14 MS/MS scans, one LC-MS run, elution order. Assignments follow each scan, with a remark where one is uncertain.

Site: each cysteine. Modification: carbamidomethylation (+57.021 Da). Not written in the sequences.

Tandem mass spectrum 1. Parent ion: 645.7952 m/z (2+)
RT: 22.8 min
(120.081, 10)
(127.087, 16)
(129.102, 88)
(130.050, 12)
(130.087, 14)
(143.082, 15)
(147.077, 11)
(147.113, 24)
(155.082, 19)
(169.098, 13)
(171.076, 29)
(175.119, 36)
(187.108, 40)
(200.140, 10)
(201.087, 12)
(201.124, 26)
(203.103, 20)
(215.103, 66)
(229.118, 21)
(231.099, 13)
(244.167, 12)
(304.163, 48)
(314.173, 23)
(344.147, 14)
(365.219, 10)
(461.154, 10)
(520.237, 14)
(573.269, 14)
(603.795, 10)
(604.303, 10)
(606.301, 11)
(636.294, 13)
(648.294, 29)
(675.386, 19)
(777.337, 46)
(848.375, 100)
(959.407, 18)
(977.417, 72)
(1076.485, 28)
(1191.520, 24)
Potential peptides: unidentified

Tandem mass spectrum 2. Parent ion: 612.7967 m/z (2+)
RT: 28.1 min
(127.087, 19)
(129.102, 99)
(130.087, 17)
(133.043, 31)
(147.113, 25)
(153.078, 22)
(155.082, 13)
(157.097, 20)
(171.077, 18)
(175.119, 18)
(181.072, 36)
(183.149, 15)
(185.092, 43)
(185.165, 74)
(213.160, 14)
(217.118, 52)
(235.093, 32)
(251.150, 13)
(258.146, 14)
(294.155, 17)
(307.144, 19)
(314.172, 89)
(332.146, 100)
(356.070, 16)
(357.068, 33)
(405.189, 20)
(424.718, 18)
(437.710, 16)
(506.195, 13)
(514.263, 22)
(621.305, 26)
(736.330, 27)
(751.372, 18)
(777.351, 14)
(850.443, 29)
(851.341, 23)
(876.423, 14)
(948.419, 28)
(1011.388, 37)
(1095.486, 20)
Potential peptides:
1. KFADDEIEEK isolated at M+1 (confidence 80%)
Peak identities: 129.102 y1-H2O+, 948.419 b8+, 147.113 y1+, 1095.486 y9+, 130.087 y1-NH3+, 258.146 y2-H2O+

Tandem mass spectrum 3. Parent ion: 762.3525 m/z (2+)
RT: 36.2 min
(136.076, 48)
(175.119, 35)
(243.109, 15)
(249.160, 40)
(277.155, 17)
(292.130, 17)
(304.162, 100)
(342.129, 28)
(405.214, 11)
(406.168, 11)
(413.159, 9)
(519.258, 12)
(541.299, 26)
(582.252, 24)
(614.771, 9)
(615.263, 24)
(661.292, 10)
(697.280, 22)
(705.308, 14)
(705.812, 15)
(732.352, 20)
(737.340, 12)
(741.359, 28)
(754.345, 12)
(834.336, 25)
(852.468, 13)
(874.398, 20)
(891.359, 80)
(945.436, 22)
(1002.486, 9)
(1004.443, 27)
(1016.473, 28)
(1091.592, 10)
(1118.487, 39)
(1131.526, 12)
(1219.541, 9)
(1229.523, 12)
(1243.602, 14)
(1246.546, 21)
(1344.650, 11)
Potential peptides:
1. IYQNLGHDYDER isolated at M+1 (confidence 99%)
Formula: C66H95N19O23 | Calculated mass: 1521.6848 Da | Residues whose order the peaks leave open: Y9-D10
Peak identities: 304.162 y2+, 891.359 y7+, 136.076 imm Y, 249.160 a2+, 1118.487 y9+, 175.119 y1+, 1004.443 y8+, 834.336 y6+, 582.252 y4+, 615.263 y10-NH3++, 697.280 y5+, 1246.546 y10+, 292.130 internal YQ, 277.155 b2+, 243.109 internal QN, 705.812 y11++ 13C, 705.308 y11++, 519.258 b4+, 1229.523 y10-NH3+, 405.214 b3+, 614.771 y10-H2O++, 1219.541 b10+

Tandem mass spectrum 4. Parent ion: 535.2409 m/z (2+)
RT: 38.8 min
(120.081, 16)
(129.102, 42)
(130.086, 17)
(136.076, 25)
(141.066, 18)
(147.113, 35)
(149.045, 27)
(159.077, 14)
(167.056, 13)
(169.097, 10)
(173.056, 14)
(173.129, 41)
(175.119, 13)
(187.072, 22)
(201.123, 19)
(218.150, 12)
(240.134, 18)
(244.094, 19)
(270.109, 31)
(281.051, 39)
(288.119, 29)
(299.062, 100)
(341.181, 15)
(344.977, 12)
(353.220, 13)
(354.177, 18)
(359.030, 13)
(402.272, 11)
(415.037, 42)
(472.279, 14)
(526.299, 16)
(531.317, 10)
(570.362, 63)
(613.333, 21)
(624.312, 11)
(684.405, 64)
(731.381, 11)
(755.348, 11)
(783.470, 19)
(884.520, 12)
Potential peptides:
1. (+43.01)-EAAMATYNR (confidence 40%)
Peak identities: 136.076 imm Y, 244.094 b2+, 173.056 b1+, 175.119 y1+, 624.312 y5+, 755.348 y6+

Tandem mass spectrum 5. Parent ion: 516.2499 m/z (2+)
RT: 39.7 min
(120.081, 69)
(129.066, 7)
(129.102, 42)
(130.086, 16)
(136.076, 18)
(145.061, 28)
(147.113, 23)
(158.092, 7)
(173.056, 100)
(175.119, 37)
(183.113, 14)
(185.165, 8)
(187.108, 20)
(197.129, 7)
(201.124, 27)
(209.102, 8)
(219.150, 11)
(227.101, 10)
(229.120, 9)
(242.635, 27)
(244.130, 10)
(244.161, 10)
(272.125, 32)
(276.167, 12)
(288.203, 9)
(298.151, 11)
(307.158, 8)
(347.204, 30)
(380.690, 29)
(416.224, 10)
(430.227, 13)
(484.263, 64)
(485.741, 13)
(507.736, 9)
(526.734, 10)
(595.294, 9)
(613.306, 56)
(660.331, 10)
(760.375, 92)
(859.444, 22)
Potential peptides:
1. (+43.01)-EVFEHATR (confidence 90%)
Formula: C44H66N14O15 | Calculated mass: 1030.4832 Da | Residues whose order the peaks leave open: none
Peak identities: 173.056 b1+, 760.375 y6+, 120.081 imm F, 484.263 y4+, 613.306 y5+, 175.119 y1+, 272.125 b2+, 347.204 y3+, 380.690 y6++, 145.061 a1+, 242.635 y4++, 859.444 y7+, 430.227 y7++, 276.167 y2+, 298.151 y5-H2O++, 244.130 a2+, 595.294 y5-H2O+, 507.736 p-NH3++, 307.158 y5++, 209.102 internal HA, 158.092 y1-NH3+

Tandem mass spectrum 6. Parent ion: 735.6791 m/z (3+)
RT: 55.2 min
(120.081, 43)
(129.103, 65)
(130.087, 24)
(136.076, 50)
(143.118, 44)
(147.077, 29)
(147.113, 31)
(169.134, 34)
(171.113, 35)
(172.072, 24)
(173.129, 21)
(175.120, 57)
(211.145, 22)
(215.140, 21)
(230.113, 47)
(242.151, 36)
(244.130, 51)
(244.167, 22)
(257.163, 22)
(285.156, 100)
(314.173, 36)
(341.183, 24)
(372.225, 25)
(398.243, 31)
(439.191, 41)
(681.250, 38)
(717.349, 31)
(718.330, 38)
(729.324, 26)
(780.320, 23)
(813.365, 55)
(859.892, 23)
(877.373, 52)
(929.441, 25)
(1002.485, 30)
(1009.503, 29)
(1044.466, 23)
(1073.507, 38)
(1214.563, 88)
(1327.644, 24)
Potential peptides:
1. VADSIVGRDDADLPVDEM(+15.99)DR isolated at M+1 (confidence 90%)
Formula: C89H146N26O37S | Calculated mass: 2203.0063 Da | Residues whose order the peaks leave open: V1-A2, D3-I5, V6-D12, D16-D19
Peak identities: 1214.563 b12+, 175.120 y1+, 877.373 y7+, 143.118 a2+, 439.191 y7++, 681.250 y5+, 171.113 b2+, 1327.644 b13+, 1044.466 y19-NH3++, 780.320 y6+, 859.892 y15++

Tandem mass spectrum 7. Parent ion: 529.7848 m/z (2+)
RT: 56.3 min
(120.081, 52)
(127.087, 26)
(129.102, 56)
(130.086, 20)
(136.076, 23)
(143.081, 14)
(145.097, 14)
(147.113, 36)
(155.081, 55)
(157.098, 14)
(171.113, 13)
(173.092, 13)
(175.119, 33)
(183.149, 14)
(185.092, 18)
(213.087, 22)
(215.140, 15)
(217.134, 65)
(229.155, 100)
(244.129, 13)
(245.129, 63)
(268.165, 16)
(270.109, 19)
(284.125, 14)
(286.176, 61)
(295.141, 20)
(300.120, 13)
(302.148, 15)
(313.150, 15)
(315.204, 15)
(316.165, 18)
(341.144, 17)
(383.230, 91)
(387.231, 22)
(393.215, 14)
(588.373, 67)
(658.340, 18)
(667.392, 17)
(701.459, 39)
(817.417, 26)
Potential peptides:
1. (+43.01)-VVGQITNER (confidence 35%)
Peak identities: 175.119 y1+, 817.417 y7+, 143.081 b1+

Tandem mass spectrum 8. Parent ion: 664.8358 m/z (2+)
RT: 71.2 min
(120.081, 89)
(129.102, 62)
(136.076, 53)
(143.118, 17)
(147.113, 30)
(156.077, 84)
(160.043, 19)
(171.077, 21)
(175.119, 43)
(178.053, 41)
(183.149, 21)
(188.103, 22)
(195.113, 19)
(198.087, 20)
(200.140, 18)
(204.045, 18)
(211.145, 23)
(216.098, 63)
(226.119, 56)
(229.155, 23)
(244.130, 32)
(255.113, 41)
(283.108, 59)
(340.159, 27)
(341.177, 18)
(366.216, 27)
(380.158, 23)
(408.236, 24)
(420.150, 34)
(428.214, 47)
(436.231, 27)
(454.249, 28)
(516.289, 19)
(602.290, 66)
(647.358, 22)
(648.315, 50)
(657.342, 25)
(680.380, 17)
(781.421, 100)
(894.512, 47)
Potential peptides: unassigned

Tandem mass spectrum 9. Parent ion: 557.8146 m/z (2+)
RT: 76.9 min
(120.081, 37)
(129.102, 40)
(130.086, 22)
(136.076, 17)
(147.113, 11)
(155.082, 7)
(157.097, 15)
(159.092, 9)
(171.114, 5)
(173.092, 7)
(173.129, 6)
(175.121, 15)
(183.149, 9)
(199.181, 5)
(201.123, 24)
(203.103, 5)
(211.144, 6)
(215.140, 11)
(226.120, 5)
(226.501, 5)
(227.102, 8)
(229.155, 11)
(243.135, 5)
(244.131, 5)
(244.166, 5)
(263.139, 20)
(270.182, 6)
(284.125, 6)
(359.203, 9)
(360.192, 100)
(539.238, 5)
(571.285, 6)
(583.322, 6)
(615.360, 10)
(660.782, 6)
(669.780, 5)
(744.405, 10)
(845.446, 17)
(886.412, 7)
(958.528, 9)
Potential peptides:
1. (+43.01)-ILTEANGVVR (confidence 90%)
Formula: C47H83N15O16 | Calculated mass: 1113.6142 Da | Residues whose order the peaks leave open: A5-V9
Peak identities: 129.102 a1+, 845.446 y8+, 157.097 b1+, 175.121 y1+, 744.405 y7+, 615.360 y6+, 958.528 y9+, 270.182 b2+

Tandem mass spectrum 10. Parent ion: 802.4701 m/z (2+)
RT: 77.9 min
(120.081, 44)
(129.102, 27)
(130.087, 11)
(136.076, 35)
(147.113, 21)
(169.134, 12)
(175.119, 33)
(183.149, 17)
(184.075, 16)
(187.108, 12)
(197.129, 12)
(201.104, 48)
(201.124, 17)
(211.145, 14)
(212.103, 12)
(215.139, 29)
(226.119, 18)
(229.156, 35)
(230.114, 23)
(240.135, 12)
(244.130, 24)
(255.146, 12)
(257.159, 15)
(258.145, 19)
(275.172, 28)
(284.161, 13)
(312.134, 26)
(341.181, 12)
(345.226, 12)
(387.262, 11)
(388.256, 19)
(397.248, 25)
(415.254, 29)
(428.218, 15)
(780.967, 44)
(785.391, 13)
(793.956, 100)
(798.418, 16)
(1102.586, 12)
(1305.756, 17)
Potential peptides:
1. (+43.01)-RVPLIAIPTEQAPR (confidence 40%)
2. SITLSRKASLIEASK (confidence 15%)
Peak identities for the leading candidate: 793.956 p-NH3++, 175.119 y1+, 1305.756 y12+, 798.418 y7+, 255.146 y2-NH3+

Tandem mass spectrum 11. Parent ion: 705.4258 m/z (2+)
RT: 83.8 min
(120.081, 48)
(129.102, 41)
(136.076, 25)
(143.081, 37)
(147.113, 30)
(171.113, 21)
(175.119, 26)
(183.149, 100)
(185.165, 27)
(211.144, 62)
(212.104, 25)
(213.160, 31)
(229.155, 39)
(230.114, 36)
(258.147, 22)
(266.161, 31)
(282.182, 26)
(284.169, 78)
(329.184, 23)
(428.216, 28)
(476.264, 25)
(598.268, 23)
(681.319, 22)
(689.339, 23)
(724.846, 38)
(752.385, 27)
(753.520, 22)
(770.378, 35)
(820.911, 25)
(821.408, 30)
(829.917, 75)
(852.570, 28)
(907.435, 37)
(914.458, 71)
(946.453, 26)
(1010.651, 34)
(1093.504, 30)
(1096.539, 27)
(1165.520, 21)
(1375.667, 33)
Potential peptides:
1. SAVAASAVAPLLLAR (confidence 45%)
Peak identities: 1010.651 y10+, 852.570 y8+, 175.119 y1+, 329.184 b4+, 258.147 b3+

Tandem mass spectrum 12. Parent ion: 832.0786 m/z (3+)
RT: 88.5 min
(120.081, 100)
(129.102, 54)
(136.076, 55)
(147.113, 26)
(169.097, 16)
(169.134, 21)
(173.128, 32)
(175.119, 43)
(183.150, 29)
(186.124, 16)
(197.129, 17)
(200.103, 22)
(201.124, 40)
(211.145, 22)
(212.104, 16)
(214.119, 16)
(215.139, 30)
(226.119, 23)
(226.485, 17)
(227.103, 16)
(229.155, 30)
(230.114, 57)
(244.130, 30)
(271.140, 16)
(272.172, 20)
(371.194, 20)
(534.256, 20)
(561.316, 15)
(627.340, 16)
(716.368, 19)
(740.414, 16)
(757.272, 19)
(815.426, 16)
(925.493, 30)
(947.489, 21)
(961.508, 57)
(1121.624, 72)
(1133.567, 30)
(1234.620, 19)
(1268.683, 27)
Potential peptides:
1. QAAPEDEGGGDVVFPVNALAFHPR isolated at M+1 (confidence 60%)
2. QAAPDDEGGGDIVFPVNALAFHPR isolated at M+1 (confidence 25%)
Peak identities for the leading candidate: 120.081 imm F, 1121.624 y10+, 175.119 y1+, 925.493 y8+, 1268.683 y11+, 200.103 b2+, 371.194 internal GDVV, 272.172 y2+, 271.140 b3+, 627.340 y5+, 740.414 y6+, 561.316 y10++

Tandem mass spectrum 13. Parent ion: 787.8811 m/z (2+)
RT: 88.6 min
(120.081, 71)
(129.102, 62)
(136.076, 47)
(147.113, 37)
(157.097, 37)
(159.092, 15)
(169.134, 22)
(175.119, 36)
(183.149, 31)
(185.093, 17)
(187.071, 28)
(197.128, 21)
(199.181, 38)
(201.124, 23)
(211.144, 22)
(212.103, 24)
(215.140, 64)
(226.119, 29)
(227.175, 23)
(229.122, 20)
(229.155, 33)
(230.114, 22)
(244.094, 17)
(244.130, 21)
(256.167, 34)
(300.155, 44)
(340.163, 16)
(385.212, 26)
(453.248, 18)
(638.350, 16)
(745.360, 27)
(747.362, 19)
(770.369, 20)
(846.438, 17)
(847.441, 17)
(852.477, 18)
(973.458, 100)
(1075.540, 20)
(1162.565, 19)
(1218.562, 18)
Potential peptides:
1. LLENMPMPWESAR isolated at M+1 (confidence 75%)
Peak identities: 973.458 y8+, 199.181 a2+, 175.119 y1+, 745.360 y6+, 227.175 b2+, 159.092 imm W

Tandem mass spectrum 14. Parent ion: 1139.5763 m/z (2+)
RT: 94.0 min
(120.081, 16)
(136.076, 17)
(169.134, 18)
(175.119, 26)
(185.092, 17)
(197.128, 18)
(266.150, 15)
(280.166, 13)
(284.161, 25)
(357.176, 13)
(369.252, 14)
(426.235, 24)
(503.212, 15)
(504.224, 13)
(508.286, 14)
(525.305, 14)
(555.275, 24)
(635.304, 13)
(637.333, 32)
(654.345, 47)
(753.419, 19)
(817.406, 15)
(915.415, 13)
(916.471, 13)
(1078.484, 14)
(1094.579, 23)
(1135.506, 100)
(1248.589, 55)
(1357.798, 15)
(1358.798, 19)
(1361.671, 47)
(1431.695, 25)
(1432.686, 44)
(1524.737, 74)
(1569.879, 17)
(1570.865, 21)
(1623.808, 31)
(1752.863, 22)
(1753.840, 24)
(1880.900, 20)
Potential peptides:
1. VPSIQEVYLIGYYDESVFR isolated at M+1 (confidence 99%)
Formula: C107H157N23O32 | Calculated mass: 2276.1365 Da | Residues whose order the peaks leave open: V1-P2, Y13-D14, S16-F18
Peak identities: 1135.506 y9+, 1524.737 y12+, 1248.589 y10+, 654.345 b6+, 1361.671 y11+, 637.333 y5+, 1623.808 y13+, 175.119 y1+, 284.161 b3+, 426.235 internal PSIQ, 555.275 internal PSIQE, 1752.863 y14+, 1880.900 y15+, 753.419 b7+, 169.134 a2+, 197.128 b2+, 136.076 imm Y, 185.092 internal PS, 120.081 imm F, 266.150 b3-H2O+, 1078.484 y8+, 508.286 y4+, 525.305 b5+, 915.415 y7+, 357.176 internal QEV, 916.471 b8+

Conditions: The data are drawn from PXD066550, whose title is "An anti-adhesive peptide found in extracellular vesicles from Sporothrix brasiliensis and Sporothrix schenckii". Taxon: Sporothrix sp. Enzyme used for proteolysis: trypsin. For these measurements the instrument was Orbitrap Exploris 480 and fragmentation was done by HCD.